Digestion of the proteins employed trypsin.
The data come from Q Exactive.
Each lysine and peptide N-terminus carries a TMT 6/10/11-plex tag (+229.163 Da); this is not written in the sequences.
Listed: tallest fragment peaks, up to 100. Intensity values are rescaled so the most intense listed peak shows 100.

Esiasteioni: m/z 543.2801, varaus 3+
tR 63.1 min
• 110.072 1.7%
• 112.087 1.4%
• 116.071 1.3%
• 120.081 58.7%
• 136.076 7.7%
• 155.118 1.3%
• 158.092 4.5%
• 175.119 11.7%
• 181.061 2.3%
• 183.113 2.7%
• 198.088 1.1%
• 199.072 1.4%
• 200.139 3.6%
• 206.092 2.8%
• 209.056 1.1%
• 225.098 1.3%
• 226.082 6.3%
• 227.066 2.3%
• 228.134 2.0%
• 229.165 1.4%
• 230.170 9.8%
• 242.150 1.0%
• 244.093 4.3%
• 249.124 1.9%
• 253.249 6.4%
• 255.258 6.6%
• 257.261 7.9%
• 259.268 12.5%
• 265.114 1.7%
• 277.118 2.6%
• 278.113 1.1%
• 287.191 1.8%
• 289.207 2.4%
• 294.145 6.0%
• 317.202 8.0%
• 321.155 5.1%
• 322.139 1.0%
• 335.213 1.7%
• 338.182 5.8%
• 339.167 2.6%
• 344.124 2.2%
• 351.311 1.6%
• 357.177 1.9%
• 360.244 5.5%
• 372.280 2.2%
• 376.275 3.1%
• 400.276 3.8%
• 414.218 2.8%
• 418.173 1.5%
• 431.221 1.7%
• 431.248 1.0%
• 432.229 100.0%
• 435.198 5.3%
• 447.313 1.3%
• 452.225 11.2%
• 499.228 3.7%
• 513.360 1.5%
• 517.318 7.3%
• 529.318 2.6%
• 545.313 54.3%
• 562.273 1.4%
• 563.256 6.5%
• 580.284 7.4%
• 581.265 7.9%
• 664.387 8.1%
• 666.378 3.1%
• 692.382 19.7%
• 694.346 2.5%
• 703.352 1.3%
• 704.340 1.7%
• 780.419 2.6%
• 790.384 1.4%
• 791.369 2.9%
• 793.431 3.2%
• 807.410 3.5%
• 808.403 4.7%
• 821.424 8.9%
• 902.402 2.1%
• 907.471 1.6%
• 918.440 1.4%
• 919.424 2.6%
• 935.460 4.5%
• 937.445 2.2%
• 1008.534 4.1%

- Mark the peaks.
  112.087 → immonium R-17
120.081 → immonium F
136.076 → immonium Y
158.092 → y1-17
175.119 → y1
200.139 → NL-28 internal
226.082 → EN-18 internal
228.134 → NL internal
230.170 → whole tag
242.150 → LQ internal
244.093 → EN internal
249.124 → FE-28 internal
277.118 → FE internal
278.113 → NY internal
289.207 → a1
317.202 → b1
321.155 → y2-17
338.182 → y2
339.167 → ENL-18 internal
357.177 → ENL internal
414.218 → b2-18
432.229 → b2
435.198 → y3-17
452.225 → y3
517.318 → a3
545.313 → b3
562.273 → y4-18
563.256 → y4-17
580.284 → y4
664.387 → a4
692.382 → b4
790.384 → y6-17
793.431 → a5
807.410 → y6
821.424 → b5
907.471 → a6
918.440 → b6-17
919.424 → y7-17
935.460 → b6

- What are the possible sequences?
  SDLFENLQNYR (prob. 0.99)

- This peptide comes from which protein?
  Convicilin (CVCA, P13915, Pisum sativum), residues 183 to 193 (shared; other genes: 5).

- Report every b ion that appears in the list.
  b1, b2, b3, b4, b5 and b6.

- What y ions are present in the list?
  y1, y2, y3, y4 and y6.

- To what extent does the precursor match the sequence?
  Error -1.2 ppm vs. calculated m/z 543.2808.